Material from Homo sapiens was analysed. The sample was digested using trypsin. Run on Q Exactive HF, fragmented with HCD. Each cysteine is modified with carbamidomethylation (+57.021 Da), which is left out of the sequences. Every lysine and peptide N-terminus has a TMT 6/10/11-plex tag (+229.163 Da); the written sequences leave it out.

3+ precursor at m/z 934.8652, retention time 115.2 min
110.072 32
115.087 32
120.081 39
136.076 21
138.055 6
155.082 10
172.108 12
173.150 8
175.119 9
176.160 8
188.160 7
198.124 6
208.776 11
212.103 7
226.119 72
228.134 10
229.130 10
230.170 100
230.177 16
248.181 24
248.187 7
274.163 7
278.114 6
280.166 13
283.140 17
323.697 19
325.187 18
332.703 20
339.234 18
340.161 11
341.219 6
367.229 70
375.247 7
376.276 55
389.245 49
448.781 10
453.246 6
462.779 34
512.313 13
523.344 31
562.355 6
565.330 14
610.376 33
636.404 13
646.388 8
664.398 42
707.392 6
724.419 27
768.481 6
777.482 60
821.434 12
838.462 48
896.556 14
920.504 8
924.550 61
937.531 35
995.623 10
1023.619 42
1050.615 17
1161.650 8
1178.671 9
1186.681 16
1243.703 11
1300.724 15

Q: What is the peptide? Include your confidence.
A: HPTVLFVYGGPQVQLVNNSFK
Probability correct: 99%
Other contenders: -

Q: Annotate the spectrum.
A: y1 376.276 | y2 523.344 | y3 610.376 | y4 724.419 | y5 838.462 | y6 937.531 | y7 1050.615 | y8 1178.671 | b1 367.229 | b3 565.330 | b4 664.398 | b4++ 332.703 | b5 777.482 | b5++ 389.245 | b6 924.550 | b6++ 462.779 | b7 1023.619 | b7++ 512.313 | b8 1186.681 | b9 1243.703 | b10 1300.724 | y4-NH3 707.392 | y5-NH3 821.434 | y6-NH3 920.504 | y8-NH3 1161.650 | b3-H2O++ 274.163 | b4-H2O 646.388 | b4-H2O++ 323.697 | a1 339.234 | a4 636.404 | a6 896.556 | a7 995.623 | internal GP 155.082 | internal PQ-CO 198.124 | internal GGP 212.103 | internal PQ 226.119 | internal QV 228.134 | internal YGG 278.114 | internal GPQ 283.140 | internal PQV 325.187 | internal GGPQ 340.161 | internal VQL 341.219 | internal PQVQ 453.246 | imm. H 110.072 | imm. F 120.081 | imm. Y 136.076 | tag ion 230.170

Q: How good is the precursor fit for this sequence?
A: The expected m/z is 934.8617, making the error +3.7 ppm.

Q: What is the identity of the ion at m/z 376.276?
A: At m/z 376.276 the ion is y1, which denotes the last residue (K), charge 1+.